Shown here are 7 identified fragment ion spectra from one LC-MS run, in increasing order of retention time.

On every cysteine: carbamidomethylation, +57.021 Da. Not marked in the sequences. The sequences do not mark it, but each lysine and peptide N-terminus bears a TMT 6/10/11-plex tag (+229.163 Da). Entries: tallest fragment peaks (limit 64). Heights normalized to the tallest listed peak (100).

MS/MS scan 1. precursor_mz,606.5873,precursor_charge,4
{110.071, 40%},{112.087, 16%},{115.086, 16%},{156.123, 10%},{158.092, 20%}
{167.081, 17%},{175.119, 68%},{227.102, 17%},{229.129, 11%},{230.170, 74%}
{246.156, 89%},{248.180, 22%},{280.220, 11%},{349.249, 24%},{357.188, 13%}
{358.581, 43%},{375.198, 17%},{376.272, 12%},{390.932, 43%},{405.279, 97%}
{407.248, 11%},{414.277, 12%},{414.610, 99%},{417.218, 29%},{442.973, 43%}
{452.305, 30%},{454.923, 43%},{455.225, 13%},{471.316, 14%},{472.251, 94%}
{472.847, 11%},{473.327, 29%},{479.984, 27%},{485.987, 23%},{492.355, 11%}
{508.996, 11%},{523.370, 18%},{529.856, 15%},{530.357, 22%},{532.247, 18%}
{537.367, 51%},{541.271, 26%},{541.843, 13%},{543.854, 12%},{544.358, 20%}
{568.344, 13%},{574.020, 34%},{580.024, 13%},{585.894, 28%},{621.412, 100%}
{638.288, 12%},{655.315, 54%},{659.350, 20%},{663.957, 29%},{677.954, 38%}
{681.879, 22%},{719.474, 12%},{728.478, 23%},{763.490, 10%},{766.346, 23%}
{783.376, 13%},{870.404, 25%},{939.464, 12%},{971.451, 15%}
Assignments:
- 112.087: imm. R-NH3
- 158.092: y1-NH3
- 175.119: y1
- 227.102: int(EP)
- 229.129: y2-NH3
- 230.170: cleaved tag
- 246.156: y2
- 357.188: y3-H2O
- 358.581: b3^3
- 375.198: y3
- 390.932: b4^3
- 414.610: b5^3
- 452.305: b6^3
- 455.225: y4-NH3
- 472.251: y4
- 472.847: b2^2
- 485.987: b7^3
- 537.367: b3^2
- 541.271: y5-H3PO4
- 585.894: b4^2
- 621.412: b5^2
- 655.315: y6-H3PO4
- 677.954: b6^2
- 719.474: b7-H2O^2
- 728.478: b7^2
- 783.376: y7-H3PO4
- 870.404: y8-H3PO4
- 971.451: y9-H3PO4
Call: KKEPAITSQNS[Phospho]PEAR (prob. 99%)
Mods: phosphorylation on S11
Explained intensity: 58%
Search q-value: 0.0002
Organism: Homo sapiens
Precursor neutral mass: 2422.320 Da

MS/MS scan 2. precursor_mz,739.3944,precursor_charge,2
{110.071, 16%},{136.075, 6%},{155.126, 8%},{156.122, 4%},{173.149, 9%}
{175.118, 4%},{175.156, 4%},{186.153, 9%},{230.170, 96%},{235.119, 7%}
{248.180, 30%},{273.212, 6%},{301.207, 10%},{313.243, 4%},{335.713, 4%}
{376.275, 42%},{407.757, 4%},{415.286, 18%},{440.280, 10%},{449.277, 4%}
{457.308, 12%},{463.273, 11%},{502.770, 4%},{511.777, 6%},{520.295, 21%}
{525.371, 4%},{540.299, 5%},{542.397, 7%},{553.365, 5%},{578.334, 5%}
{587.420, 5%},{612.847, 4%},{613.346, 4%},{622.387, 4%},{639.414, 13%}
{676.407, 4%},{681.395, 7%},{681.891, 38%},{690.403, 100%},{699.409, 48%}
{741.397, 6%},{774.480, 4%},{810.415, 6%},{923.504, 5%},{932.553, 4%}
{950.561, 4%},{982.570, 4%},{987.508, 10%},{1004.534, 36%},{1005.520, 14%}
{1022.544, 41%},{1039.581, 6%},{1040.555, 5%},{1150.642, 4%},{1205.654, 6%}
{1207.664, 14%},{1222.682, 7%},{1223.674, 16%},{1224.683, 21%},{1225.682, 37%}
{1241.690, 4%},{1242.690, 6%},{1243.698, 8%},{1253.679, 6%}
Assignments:
- 136.075: imm. Y
- 230.170: cleaved tag
- 273.212: a1
- 301.207: b1
- 376.275: y1
- 440.280: b2-NH3
- 457.308: b2
- 502.770: b7-H3PO4^2
- 542.397: a3
- 553.365: b3-NH3
- 578.334: y3
- 639.414: b4-H3PO4
- 690.403: p-H3PO4^2
- 741.397: y4
- 810.415: y5-H3PO4
- 923.504: y6-H3PO4
- 1004.534: b7-H3PO4
Call: ARLS[Phospho]YSDK (prob. 99%)
Mods: phosphorylation on S4
Explained intensity: 42%
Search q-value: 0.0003
Organism: Homo sapiens
Precursor neutral mass: 1476.774 Da

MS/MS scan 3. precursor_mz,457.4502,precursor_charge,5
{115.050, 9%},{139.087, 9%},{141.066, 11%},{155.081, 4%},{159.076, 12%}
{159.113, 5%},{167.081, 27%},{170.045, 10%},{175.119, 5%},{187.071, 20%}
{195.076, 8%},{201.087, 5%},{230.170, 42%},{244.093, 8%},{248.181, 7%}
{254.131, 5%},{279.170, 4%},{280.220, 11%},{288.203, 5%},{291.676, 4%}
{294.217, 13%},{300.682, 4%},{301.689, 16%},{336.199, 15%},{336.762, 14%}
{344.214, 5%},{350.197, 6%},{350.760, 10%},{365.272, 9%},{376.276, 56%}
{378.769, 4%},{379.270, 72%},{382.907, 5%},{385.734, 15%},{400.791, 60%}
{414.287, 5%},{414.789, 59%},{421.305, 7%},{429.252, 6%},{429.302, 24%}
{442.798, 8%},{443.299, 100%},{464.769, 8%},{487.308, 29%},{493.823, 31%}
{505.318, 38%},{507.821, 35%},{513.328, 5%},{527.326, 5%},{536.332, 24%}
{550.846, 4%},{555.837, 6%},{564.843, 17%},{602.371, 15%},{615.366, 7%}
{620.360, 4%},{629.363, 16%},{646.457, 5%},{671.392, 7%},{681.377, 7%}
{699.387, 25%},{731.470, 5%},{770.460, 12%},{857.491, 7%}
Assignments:
- 115.050: int(GG)
- 141.066: int(AS-H2O)
- 159.076: int(AS)
- 187.071: int(GE)
- 201.087: int(EA)
- 230.170: cleaved tag
- 244.093: int(GEG)
- 294.217: b1^2
- 301.689: y3^2
- 336.199: y4-H3PO4^2
- 350.760: b2^2
- 376.276: y1
- 379.270: b3^2
- 385.734: y5-H3PO4^2
- 414.789: b4^2
- 429.252: y6-H3PO4^2
- 443.299: b5^2
- 464.769: y7-H3PO4^2
- 487.308: y2-H2O
- 505.318: y2
- 507.821: b6^2
- 527.326: b7-H2O^2
- 536.332: b7^2
- 555.837: b8-H2O^2
- 564.843: b8^2
- 602.371: y3
- 620.360: b9-H2O^2
- 629.363: b9^2
- 671.392: y4-H3PO4
- 699.387: b11-H2O^2
- 770.460: y5-H3PO4
- 857.491: y6-H3PO4
Call: KLGAGEGGEASVS[Phospho]PEK (prob. 99%)
Mods: phosphorylation on S13
Explained intensity: 69%
Organism: Homo sapiens
Precursor neutral mass: 2282.215 Da

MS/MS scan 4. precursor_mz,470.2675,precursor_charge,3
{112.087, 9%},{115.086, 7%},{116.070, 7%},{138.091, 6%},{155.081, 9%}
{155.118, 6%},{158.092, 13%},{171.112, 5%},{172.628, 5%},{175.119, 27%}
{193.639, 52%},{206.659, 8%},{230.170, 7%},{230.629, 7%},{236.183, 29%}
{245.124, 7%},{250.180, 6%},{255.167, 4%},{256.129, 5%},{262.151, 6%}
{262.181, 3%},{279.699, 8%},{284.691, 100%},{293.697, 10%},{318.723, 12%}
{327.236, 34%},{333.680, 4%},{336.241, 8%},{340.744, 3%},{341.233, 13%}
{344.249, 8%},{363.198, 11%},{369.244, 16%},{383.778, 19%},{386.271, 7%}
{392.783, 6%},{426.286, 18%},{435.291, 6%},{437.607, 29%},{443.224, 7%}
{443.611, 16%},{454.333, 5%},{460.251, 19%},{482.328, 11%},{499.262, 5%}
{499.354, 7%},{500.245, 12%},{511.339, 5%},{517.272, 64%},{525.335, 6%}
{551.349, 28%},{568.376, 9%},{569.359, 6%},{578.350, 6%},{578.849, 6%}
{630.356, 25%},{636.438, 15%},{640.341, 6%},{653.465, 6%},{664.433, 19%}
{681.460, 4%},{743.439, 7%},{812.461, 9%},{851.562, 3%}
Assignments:
- 112.087: imm. R-NH3
- 155.081: int(GP)
- 158.092: y1-NH3
- 171.112: int(IG)
- 175.119: y1
- 193.639: b1^2
- 230.170: cleaved tag
- 230.629: y4^2
- 245.124: y2-NH3
- 250.180: b2^2
- 256.129: int(GPT)
- 262.151: y2
- 284.691: b3-H3PO4^2
- 333.680: b3^2
- 341.233: b4-H3PO4^2
- 363.198: y3
- 386.271: b1
- 426.286: b6-H3PO4^2
- 437.607: p-H3PO4^3
- 443.224: y4-NH3
- 460.251: y4
- 482.328: b2-NH3
- 499.262: y5-H2O
- 499.354: b2
- 500.245: y5-NH3
- 517.272: y5
- 525.335: b8-H3PO4^2
- 568.376: b3-H3PO4
- 630.356: y6
- 681.460: b4-H3PO4
- 743.439: y7
- 812.461: y8-H3PO4
- 851.562: b6-H3PO4
Call: RLS[Phospho]IIGPTSR (prob. 99%)
Mods: phosphorylation on S3
Explained intensity: 62%
Organism: Homo sapiens
Precursor neutral mass: 1407.781 Da

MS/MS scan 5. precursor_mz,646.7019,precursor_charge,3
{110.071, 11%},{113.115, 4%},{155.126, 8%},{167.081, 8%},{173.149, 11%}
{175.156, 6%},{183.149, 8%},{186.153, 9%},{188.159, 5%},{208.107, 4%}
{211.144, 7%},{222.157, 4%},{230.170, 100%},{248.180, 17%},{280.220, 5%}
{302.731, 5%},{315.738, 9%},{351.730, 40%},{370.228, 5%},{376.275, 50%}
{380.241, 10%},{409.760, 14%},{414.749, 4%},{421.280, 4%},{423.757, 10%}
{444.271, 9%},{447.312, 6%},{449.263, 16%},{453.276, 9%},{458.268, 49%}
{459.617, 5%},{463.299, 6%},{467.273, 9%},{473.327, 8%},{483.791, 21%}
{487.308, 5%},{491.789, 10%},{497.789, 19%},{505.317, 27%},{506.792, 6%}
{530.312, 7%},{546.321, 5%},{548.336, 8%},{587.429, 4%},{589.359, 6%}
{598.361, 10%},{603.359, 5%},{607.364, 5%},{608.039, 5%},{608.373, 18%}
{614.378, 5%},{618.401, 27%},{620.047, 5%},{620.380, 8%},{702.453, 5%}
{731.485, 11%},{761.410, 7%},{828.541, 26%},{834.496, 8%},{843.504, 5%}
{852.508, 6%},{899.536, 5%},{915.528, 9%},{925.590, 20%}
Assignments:
- 230.170: cleaved tag
- 351.730: b2^2
- 376.275: y1
- 380.241: b3^2
- 414.749: b4-H2O^2
- 421.280: int(PPLL)
- 423.757: b4^2
- 458.268: b5-H3PO4^2
- 463.299: y6^2
- 487.308: y2-H2O
- 505.317: y2
- 506.792: b6-H3PO4^2
- 587.429: b1
- 618.401: y3
- 702.453: b2
- 731.485: y4
- 828.541: y5
- 915.528: b5-H3PO4
- 925.590: y6
Call: KDGSS[Phospho]PPLLEK (prob. 90%); alternatively KDGS[Phospho]SPPLLEK (prob. 10%)
The fragments leave the site open.
Mods: phosphorylation on S5
Explained intensity: 53%
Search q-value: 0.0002
Organism: Homo sapiens
Precursor neutral mass: 1937.084 Da

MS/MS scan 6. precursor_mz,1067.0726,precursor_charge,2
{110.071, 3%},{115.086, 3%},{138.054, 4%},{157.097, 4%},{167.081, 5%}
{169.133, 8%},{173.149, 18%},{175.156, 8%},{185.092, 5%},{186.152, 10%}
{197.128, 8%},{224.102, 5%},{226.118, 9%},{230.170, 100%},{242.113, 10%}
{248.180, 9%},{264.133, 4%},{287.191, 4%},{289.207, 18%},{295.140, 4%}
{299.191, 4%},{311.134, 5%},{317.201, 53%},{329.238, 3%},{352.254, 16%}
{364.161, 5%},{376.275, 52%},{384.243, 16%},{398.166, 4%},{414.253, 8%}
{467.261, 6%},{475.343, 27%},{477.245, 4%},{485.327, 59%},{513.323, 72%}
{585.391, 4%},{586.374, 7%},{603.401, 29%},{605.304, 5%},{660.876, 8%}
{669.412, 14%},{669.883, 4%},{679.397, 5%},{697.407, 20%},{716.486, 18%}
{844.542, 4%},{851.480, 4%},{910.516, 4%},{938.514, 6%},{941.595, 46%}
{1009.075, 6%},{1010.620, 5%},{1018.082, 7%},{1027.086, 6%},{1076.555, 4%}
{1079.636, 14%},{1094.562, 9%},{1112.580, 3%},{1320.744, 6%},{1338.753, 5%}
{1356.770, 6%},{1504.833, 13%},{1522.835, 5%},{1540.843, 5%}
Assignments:
- 157.097: int(PS-CO)
- 167.081: int(PS-H2O)
- 169.133: int(PV-CO)
- 185.092: int(PS)
- 197.128: int(PV)
- 224.102: int(SPG-H2O)
- 226.118: int(PQ)
- 230.170: cleaved tag
- 242.113: int(SPG)
- 289.207: a1
- 317.201: b1
- 376.275: y1
- 414.253: b2
- 467.261: int(PQLQ)
- 475.343: y2
- 485.327: a3
- 513.323: b3
- 585.391: y3-H2O
- 586.374: y3-NH3
- 603.401: y3
- 669.412: a5
- 669.883: y11-H3PO4^2
- 679.397: b5-H2O
- 697.407: b5
- 716.486: y4
- 844.542: y5
- 851.480: b7
- 910.516: a8
- 938.514: b8
- 941.595: y6
- 1010.620: y7-H3PO4
- 1018.082: p-H3PO4^2
- 1094.562: b10-H3PO4
- 1338.753: y11-H3PO4
- 1522.835: y13-H3PO4
Call: SPVPSPGSSS[Phospho]PQLQVK (prob. 90%); alternatively SPVPSPGSS[Phospho]SPQLQVK (prob. 5%)
The fragments leave the site open.
Mods: phosphorylation on S10
Explained intensity: 76%
Organism: Homo sapiens
Precursor neutral mass: 2132.131 Da

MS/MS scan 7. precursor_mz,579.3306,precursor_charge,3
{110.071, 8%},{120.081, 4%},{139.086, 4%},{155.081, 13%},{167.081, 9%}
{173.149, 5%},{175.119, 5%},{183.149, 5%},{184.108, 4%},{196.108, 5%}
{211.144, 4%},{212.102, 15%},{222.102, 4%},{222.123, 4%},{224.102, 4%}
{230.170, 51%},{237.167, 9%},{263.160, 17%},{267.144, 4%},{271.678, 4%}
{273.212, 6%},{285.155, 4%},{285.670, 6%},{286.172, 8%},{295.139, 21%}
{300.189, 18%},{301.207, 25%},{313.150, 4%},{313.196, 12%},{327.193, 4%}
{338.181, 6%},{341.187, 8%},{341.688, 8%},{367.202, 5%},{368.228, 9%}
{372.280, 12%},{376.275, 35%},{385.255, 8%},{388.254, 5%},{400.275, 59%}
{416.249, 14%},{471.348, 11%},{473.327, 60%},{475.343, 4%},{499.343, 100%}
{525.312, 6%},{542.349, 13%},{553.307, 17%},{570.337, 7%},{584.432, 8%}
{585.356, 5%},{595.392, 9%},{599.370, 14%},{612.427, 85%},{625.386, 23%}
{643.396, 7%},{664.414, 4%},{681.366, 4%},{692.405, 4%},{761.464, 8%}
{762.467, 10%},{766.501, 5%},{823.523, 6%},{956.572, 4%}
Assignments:
- 155.081: int(PG)
- 183.149: int(LP-CO)
- 211.144: int(LP)
- 212.102: int(PGG)
- 230.170: cleaved tag
- 237.167: y2^2
- 271.678: y3-H3PO4^2
- 273.212: a1
- 301.207: b1
- 313.150: int(PGGT)
- 372.280: a2
- 376.275: y1
- 400.275: b2
- 471.348: a3
- 473.327: y2
- 499.343: b3
- 542.349: y3-H3PO4
- 570.337: y10-H3PO4^2
- 584.432: a4
- 612.427: b4
- 643.396: y4-H3PO4
- 766.501: b6
- 823.523: b7
Call: AVVLPGGTATS[Phospho]PK (prob. 98%)
Mods: phosphorylation on S11
Explained intensity: 63%
Organism: Homo sapiens
Precursor neutral mass: 1734.970 Da

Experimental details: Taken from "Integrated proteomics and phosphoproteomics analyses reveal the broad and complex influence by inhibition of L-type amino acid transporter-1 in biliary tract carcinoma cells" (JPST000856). The origin of the sample is Homo sapiens. The sample: strain: HuCCT1; material: biliary tract cancer cells; extract: IMAC phosphopeptide enrichment. The protease here was trypsin. Instrument for these spectra: Q Exactive.